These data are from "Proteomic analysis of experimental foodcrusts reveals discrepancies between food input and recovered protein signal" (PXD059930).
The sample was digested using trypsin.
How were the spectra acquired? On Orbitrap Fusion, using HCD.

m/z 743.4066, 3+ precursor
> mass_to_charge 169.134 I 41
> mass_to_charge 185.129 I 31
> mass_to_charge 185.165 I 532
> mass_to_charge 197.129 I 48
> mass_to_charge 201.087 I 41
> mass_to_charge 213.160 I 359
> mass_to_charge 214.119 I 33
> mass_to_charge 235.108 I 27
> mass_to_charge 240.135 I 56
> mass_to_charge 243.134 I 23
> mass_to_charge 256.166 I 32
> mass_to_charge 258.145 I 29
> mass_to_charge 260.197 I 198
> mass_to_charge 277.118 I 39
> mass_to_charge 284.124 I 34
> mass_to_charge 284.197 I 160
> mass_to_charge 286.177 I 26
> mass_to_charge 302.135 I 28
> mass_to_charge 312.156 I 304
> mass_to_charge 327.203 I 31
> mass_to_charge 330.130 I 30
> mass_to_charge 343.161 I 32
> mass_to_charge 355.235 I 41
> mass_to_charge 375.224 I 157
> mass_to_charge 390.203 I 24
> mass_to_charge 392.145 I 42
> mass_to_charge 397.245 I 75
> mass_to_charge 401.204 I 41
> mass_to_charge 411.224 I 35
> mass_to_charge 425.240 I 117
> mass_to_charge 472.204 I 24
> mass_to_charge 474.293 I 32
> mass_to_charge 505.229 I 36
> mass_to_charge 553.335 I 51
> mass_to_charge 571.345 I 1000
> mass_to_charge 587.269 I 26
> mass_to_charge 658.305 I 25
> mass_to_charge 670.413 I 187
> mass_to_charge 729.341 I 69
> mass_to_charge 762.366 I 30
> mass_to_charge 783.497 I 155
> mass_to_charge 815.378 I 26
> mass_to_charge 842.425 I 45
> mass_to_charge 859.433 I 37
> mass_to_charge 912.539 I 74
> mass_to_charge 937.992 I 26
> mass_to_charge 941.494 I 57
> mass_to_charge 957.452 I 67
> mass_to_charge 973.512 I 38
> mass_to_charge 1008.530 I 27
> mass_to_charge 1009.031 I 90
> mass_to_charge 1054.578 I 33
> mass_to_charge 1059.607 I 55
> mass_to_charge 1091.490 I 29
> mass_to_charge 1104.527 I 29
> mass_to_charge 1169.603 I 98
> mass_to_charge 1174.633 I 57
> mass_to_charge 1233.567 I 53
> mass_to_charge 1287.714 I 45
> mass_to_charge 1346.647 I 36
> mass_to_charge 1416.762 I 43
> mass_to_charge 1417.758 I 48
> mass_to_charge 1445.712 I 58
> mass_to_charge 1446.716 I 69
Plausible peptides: {"VLAAAEEKELDFELVPVDLK": "99%"}
Modifications: none
Elemental formula: C102H166N22O33
Calculated mass: 2227.1988 Da
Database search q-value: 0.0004
Source protein: glutathione transferase (BVRB_9g206010, A0A0J8BQR3)
Peak identities: {"571.345": "y5", "185.165": "a2", "213.160": "b2", "312.156": "internal PVD", "260.197": "y2", "670.413": "y6", "284.197": "b3", "375.224": "y3", "783.497": "y7", "425.240": "internal PVDL", "1169.603": "b11", "912.539": "y8", "1446.716": "b13 isotope", "1445.712": "b13", "1174.633": "y10", "941.494": "b9", "240.135": "internal EK-H2O", "1059.607": "y9", "553.335": "y5-H2O", "1417.758": "y12 isotope", "197.129": "internal VP", "1287.714": "y11", "1416.762": "y12", "392.145": "internal DFE", "201.087": "internal AE", "355.235": "b4", "169.134": "internal VP-CO", "277.118": "internal FE", "505.229": "internal ELDF", "411.224": "internal VPVD", "1054.578": "b10", "214.119": "internal AAA", "474.293": "y4", "256.166": "internal LAA", "343.161": "internal AAAE", "327.203": "internal LAAA", "185.129": "internal LA", "330.130": "internal AEE", "258.145": "internal EK", "1008.530": "y18^2+", "286.177": "y5^2+", "390.203": "internal FEL", "243.134": "internal EL"}